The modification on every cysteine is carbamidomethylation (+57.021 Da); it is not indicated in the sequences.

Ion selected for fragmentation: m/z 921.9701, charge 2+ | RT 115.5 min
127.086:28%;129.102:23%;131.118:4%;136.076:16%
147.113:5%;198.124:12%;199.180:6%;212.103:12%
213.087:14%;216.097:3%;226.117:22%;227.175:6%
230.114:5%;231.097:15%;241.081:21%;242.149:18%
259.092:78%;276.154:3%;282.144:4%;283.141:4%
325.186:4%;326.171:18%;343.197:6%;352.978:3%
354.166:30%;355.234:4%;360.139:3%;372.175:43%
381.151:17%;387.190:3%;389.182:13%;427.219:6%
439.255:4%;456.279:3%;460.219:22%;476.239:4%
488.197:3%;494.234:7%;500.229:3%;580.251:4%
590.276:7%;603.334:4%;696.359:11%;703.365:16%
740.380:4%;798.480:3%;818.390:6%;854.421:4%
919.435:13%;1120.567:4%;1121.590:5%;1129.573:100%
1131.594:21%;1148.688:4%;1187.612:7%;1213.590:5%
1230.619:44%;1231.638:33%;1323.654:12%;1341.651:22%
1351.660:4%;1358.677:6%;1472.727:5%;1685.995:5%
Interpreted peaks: 129.102 = y1-H2O+, 147.113 = y1+, 199.180 = internal IL-CO, 212.103 = internal QT-H2O, 227.175 = internal IL, 230.114 = internal QT, 231.097 = a2+, 241.081 = b2-H2O+, 242.149 = internal LQ, 259.092 = b2+, 276.154 = y2+, 325.186 = internal LQT-H2O, 343.197 = internal LQT, 354.166 = b3-H2O+, 355.234 = internal ILQ, 372.175 = b3+, 387.190 = y3-H2O+, 427.219 = internal PLTN(deam), 456.279 = internal ILQT, 460.219 = y8++, 476.239 = y4+, 590.276 = y5+, 696.359 = b6-H2O+, 703.365 = y6+, 818.390 = y7+, 919.435 = y8+, 1129.573 = y10+, 1213.590 = y11-NH3+, 1230.619 = y11+, 1341.651 = y12-NH3+, 1358.677 = y12+
Top candidate: EEILQTPLTN(deam)LNAEEK
Posterior probability: 99%
Modified residues: deamidation on N10; Formula: C79H131N19O31; Theoretical neutral mass: 1841.9258 Da; Precursor error: -0.1 ppm; Explained intensity: 65%; Bond coverage: 12 of 15; Source protein: Arginine--tRNA ligase (argS, A0ABD7CB66); Protein's organism: Helicobacter pylori; Neutral mass: 1841.926 Da

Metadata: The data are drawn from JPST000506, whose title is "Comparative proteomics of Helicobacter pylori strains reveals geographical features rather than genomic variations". Sample details: organism: Helicobacter pylori. The digestion used trypsin.